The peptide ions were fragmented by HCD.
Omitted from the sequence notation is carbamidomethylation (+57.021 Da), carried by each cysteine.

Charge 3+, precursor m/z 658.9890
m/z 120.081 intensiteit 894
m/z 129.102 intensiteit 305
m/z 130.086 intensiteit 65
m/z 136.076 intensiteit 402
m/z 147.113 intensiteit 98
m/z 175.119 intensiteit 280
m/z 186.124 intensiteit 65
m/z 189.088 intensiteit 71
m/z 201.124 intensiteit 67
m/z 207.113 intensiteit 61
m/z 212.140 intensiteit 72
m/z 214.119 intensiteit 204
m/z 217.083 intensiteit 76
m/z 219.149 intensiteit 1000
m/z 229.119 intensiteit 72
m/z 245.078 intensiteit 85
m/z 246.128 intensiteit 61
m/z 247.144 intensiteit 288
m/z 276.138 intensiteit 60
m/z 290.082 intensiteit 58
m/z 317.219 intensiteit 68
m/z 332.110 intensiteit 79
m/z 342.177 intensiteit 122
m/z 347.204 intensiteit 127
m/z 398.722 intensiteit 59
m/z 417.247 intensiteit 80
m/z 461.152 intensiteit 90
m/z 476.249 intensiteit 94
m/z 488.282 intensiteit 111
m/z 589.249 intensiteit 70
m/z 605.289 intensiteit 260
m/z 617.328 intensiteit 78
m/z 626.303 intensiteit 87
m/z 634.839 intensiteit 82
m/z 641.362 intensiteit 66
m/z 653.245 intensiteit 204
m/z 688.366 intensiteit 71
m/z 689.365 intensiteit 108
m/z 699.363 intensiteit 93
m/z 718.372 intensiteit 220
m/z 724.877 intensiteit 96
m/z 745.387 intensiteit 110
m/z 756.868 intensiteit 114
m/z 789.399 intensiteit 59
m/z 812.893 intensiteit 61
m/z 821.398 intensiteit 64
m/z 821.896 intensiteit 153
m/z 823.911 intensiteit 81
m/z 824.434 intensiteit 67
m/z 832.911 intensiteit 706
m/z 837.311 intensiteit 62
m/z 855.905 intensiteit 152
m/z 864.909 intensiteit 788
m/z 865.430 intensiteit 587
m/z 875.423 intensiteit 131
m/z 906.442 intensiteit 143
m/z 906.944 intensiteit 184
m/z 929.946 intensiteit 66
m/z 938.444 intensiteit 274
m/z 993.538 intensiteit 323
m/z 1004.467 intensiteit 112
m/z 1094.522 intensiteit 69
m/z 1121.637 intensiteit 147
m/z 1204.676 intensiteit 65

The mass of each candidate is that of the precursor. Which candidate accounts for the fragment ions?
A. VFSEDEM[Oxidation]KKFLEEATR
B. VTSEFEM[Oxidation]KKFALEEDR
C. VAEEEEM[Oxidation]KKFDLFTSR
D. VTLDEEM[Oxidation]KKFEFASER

Answer: A, VFSEDEM[Oxidation]KKFLEEATR.

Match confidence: 99%
Assignments:
- y1, 175.119
- y3, 347.204
- y4, 476.249
- y5, 605.289
- y6, 718.372
- y8, 993.538
- y9, 1121.637
- y10^2, 634.839
- y11^2, 699.363
- y12^2, 756.868
- y13^2, 821.398
- y14^2, 864.909
- y15^2, 938.444
- b2, 247.144
- y10-64, 1204.676
- y12-64^2, 724.877
- y13-64^2, 789.399
- y14-64^2, 832.911
- y14-18^2, 855.905
- y15-64^2, 906.442
- a2, 219.149
- int. SE-28, 189.088
- int. SE, 217.083
- int. ED, 245.078
- int. M[Oxidation]K, 276.138
- int. SED, 332.110
- int. SEDE, 461.152
- imm(F), 120.081
- y15-64^2 M+1, 906.944